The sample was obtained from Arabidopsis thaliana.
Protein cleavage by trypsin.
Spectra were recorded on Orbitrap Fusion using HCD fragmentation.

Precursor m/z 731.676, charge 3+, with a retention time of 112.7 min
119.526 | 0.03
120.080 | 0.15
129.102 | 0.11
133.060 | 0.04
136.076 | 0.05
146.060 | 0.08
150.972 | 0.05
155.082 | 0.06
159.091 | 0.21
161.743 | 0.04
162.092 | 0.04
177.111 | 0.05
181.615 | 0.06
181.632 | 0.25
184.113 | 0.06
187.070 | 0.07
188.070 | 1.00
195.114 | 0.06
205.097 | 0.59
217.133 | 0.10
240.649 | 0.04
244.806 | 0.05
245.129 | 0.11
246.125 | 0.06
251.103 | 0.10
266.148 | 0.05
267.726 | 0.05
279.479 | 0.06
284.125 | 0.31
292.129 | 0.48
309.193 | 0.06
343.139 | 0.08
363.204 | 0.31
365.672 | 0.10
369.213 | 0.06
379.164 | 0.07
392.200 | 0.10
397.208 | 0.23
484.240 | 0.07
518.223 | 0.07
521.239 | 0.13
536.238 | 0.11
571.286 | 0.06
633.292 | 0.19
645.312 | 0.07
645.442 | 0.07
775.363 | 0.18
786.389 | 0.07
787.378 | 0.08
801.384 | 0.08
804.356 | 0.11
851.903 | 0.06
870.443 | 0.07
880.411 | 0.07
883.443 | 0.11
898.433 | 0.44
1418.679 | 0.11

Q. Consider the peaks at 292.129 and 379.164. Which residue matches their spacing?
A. A difference of 87.035 is observed; it matches serine (S), residue mass 87.032.

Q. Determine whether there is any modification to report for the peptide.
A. No modifications to list.

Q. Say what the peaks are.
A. 120.080 = immonium F; 136.076 = immonium Y; 159.091 = immonium W; 205.097 = y1; 251.103 = a2; 266.148 = internal PPA; 284.125 = internal EPG; 292.129 = y2; 363.204 = internal PPPA; 365.672 = b6(2+); 379.164 = y3; 392.200 = internal PFF; 397.208 = internal PGEL; 484.240 = internal PGELS; 518.223 = b4-18; 521.239 = internal PFFE; 536.238 = b4; 633.292 = b5; 645.312 = b11(2+); 775.363 = y7; 870.443 = a8; 880.411 = b8-18; 898.433 = b8; 1418.679 = b12

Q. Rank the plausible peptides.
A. DYKEPPPAPFFEPGELSSW, 99%